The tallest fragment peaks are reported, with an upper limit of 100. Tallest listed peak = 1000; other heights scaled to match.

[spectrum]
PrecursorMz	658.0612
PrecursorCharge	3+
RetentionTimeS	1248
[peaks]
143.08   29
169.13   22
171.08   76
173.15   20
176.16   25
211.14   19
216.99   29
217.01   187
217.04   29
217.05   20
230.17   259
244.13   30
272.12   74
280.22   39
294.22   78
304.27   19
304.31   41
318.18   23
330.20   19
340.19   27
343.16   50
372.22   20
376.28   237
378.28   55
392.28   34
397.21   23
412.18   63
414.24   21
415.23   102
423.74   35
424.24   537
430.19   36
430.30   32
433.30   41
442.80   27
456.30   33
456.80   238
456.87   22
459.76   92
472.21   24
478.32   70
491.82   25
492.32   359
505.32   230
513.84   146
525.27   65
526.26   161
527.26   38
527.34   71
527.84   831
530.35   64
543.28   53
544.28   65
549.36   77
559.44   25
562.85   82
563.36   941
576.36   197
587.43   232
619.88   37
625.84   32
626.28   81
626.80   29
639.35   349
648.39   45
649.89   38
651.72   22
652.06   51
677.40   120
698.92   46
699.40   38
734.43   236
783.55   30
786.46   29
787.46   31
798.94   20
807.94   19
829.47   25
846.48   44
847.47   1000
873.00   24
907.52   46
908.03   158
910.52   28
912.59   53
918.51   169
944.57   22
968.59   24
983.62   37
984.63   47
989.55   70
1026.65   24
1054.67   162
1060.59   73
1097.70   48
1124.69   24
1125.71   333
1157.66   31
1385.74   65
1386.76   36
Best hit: (tmt)-K(tmt)PVEAAAP(ox)GTAEK(tmt)
Conf.: very likely, 90%
PTMs: a TMT 6/10/11-plex tag on the N-terminus, a TMT 6/10/11-plex tag on K1, oxidation on P8 and a TMT 6/10/11-plex tag on K13
Calculated monoisotopic mass: 1971.1609 Da
Error: +0.4 ppm
Intensity explained: 70%
Cleavages seen: 11 of 12
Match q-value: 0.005
Species: Rattus norvegicus
Neutral mass: 1971.162 Da
Peak assignments:
  376.28 y1
  505.32 y2
  576.36 y3
  677.40 y4
  734.43 y5
  847.47 y6
  424.24 y6^2+
  918.51 y7
  459.76 y7^2+
  989.55 y8
  1060.59 y9
  1385.74 y12
  587.43 b1
  294.22 b1^2+
  783.55 b3
  392.28 b3^2+
  912.59 b4
  456.80 b4^2+
  983.62 b5
  492.32 b5^2+
  1054.67 b6
  527.84 b6^2+
  1125.71 b7
  563.36 b7^2+
  619.88 b8^2+
  648.39 b9^2+
  698.92 b10^2+
  415.23 y6-H2O^2+
  559.44 a1
  1097.70 a7
  652.06 prec-H2O^3+
  143.08 AA internal
  171.08 P(ox)G internal
  272.12 EAA internal
  343.16 EAAA internal
  397.21 PVEA internal
  472.21 P(ox)GTAE internal
  230.17 whole tag

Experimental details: The sample comes from Rattus norvegicus. The sample: material: adenohypophysis; multiplexed conditions: negative control and GnRH (gonadorelin) treated. The digesting enzyme was trypsin. Data were collected with HCD fragmentation on Q Exactive HF.